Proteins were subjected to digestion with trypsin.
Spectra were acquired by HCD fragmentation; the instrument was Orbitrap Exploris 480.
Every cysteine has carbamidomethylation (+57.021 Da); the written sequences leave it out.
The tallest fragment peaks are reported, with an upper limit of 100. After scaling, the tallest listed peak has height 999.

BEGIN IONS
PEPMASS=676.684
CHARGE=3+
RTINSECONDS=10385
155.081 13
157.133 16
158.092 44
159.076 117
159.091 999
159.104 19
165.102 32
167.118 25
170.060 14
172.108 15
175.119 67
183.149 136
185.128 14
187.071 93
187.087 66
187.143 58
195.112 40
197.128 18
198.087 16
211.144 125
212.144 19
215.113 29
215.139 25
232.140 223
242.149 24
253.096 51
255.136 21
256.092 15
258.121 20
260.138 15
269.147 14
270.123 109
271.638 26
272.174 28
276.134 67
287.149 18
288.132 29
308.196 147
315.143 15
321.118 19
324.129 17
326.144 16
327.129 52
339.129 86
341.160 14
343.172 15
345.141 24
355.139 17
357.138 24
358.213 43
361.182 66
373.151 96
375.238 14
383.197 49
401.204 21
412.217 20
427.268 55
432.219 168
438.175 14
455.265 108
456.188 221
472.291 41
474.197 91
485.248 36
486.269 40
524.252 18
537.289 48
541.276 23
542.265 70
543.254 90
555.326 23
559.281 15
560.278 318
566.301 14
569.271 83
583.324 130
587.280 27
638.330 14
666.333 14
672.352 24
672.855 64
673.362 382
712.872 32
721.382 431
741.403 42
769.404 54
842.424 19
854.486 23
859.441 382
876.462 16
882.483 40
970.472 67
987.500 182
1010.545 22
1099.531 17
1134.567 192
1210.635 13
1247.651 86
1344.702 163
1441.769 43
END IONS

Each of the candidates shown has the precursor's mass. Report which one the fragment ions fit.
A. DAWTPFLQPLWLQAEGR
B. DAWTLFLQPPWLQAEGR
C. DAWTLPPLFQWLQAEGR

Pick C, DAWTLPPLFQWLQAEGR. Ion types: b and y; matched: 10 for A, 13 for B and 18 for C.

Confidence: high
Ions assigned: W immonium (159.091), y12(2+) (721.382), y7 (859.441), y6 (673.362), y5 (560.278), y2 (232.140), b4-18 (456.188), y9 (1134.567), y8 (987.500), y4 (432.219), y11 (1344.702), internal LPP (308.196), internal LP-28 (183.149), internal PPLFQ (583.324), internal LP (211.144), a2 (159.076), internal WT-18 (270.123), internal PPLF (455.265), b3 (373.151), b2 (187.071), b4 (474.197), y5-17 (543.254), y10 (1247.651), b5-18 (569.271), y5-18 (542.265), y1 (175.119), internal FQ (276.134), y8-17 (970.472), y3 (361.182), y11(2+) (672.855), internal TL-28 (187.143), y13-17(2+) (769.404), y1-17 (158.092), internal PLF (358.213), y12 (1441.769), internal PLFQ (486.269), internal PP (195.112), y8-18(2+) (485.248), y12-17(2+) (712.872), y2-17 (215.113), internal WT (288.132), b5 (587.280), y5-18(2+) (271.638), internal TL (215.139), internal PP-28 (167.118), internal LQ (242.149), internal PLFQW (672.352), internal AW (258.121), internal TL-18 (197.128), internal QW-28 (287.149), b3-18 (355.139), b8-18 (876.462), internal WT-28 (260.138), y3-18 (343.172), internal QW (315.143)